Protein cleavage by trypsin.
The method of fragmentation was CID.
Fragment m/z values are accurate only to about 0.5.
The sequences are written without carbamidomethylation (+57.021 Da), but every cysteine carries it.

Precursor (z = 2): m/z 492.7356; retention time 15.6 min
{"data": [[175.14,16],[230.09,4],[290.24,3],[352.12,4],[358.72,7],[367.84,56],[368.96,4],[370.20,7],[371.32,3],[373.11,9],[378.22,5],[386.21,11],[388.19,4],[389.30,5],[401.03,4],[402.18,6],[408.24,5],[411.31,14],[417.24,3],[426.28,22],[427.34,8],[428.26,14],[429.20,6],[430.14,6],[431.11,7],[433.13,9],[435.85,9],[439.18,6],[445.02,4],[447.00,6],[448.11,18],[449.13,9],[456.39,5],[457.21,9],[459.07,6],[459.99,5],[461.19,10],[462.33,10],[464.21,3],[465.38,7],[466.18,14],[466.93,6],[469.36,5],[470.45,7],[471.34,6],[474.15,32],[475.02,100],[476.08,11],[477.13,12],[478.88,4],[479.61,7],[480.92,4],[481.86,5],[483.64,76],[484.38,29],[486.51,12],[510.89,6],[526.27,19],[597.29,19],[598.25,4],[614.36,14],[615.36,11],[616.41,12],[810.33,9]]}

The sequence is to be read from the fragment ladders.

At charge 2+, a precursor m/z of 492.7356 gives a neutral mass of 983.457 Da.

Reading from the C-terminal end, the y series starts at water plus a proton (19.018):
y1 175.14: +156.12 = R
y2 290.24: +115.10 = D
y3 389.30: +99.06 = V
y4 526.27: +136.97 = H
y5 597.29: +71.02 = A
From: last y ion; to: whole peptide (MH+); difference: 387.17 = an unassigned stretch

b series, read from the N-terminus, beginning at a proton (1.007):
b? 388.19: +387.18 = an unassigned stretch
b? 459.07: +70.88 = A
b? 810.33: +351.26 = an unassigned stretch
The last b ion falls 156.12 short of MH+ minus water, which corresponds to R

Result: <387.18>AHVDR, incomplete where a mass is shown.

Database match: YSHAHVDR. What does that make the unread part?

387.18 Da is YSH, whose residues add up to 387.154.
Whole peptide: calculated 983.457 Da, measured 983.457.

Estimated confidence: high
Marked peaks:
- 175.14: y1
- 290.24: y2
- 389.30: y3
- 526.27: y4
- 597.29: y5
- 367.84: y6++
- 411.31: y7++
- 388.19: b3
- 459.07: b4
- 810.33: b7
- 370.20: b3-H2O
- 483.64: parent-H2O++
- 598.25: y5 isotope